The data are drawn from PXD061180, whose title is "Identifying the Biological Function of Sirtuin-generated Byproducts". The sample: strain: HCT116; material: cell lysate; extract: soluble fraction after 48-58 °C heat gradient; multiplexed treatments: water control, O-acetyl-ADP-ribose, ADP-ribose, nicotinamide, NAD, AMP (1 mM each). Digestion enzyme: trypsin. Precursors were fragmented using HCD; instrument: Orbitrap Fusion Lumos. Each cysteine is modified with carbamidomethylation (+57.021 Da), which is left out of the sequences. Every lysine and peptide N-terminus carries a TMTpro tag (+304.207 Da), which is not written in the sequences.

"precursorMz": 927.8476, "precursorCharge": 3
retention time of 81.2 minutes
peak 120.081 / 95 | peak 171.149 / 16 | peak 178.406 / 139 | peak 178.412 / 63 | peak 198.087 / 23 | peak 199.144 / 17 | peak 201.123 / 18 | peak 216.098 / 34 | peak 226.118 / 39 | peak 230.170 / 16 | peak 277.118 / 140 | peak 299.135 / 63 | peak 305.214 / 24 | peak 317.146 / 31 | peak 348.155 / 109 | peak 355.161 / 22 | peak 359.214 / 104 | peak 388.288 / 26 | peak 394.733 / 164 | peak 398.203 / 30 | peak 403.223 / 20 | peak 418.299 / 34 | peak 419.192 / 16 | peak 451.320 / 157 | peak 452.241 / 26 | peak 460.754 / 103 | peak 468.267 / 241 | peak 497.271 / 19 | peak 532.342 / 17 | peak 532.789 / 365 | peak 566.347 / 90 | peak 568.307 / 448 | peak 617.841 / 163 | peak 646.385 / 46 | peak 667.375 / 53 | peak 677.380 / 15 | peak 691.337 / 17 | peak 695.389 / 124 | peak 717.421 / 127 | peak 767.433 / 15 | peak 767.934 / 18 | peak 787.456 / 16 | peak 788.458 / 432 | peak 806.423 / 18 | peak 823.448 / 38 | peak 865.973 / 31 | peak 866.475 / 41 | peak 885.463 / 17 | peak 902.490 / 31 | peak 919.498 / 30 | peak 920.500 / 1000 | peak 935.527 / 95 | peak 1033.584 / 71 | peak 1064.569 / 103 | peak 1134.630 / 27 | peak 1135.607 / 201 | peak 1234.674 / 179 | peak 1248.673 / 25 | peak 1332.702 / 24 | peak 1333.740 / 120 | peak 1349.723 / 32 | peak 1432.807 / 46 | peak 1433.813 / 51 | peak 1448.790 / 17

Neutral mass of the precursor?
Applying (m/z − 1.00728) × 3 yields 2780.521 Da.

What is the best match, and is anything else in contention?
INNAAFEAVVVTNTIPQEDK
Posterior probability: 99%

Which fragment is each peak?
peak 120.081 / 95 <immonium F> | peak 171.149 / 16 <VV-CO internal> | peak 178.406 / 139 <n/a> | peak 178.412 / 63 <n/a> | peak 198.087 / 23 <TN-H2O internal> | peak 199.144 / 17 <VV internal> | peak 201.123 / 18 <VT internal> | peak 216.098 / 34 <TN internal> | peak 226.118 / 39 <PQ internal> | peak 230.170 / 16 <n/a> | peak 277.118 / 140 <FE internal> | peak 299.135 / 63 <TNT-H2O internal> | peak 305.214 / 24 <whole tag> | peak 317.146 / 31 <TNT internal> | peak 348.155 / 109 <AFE internal> | peak 355.161 / 22 <PQE internal> | peak 359.214 / 104 <n/a> | peak 388.288 / 26 <n/a> | peak 394.733 / 164 <n/a> | peak 398.203 / 30 <n/a> | peak 403.223 / 20 <y4-H2O++> | peak 418.299 / 34 <b1> | peak 419.192 / 16 <AAFE internal> | peak 451.320 / 157 <y1> | peak 452.241 / 26 <y5-NH3++> | peak 460.754 / 103 <y5++> | peak 468.267 / 241 <n/a> | peak 497.271 / 19 <n/a> | peak 532.342 / 17 <b2> | peak 532.789 / 365 <n/a> | peak 566.347 / 90 <y2> | peak 568.307 / 448 <n/a> | peak 617.841 / 163 <n/a> | peak 646.385 / 46 <b3> | peak 667.375 / 53 <n/a> | peak 677.380 / 15 <y3-H2O> | peak 691.337 / 17 <n/a> | peak 695.389 / 124 <y3> | peak 717.421 / 127 <b4> | peak 767.433 / 15 <n/a> | peak 767.934 / 18 <n/a> | peak 787.456 / 16 <n/a> | peak 788.458 / 432 <b5> | peak 806.423 / 18 <y4-NH3> | peak 823.448 / 38 <y4> | peak 865.973 / 31 <n/a> | peak 866.475 / 41 <n/a> | peak 885.463 / 17 <n/a> | peak 902.490 / 31 <y5-H2O> | peak 919.498 / 30 <n/a> | peak 920.500 / 1000 <y5> | peak 935.527 / 95 <b6> | peak 1033.584 / 71 <y6> | peak 1064.569 / 103 <b7> | peak 1134.630 / 27 <y7> | peak 1135.607 / 201 <b8> | peak 1234.674 / 179 <b9> | peak 1248.673 / 25 <y8> | peak 1332.702 / 24 <y9-NH3> | peak 1333.740 / 120 <b10> | peak 1349.723 / 32 <y9> | peak 1432.807 / 46 <b11> | peak 1433.813 / 51 <b11 M+1> | peak 1448.790 / 17 <y10>

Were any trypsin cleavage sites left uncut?
No, none.

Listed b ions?
b1, b2, b3, b4, b5, b6, b7, b8, b9, b10 and b11.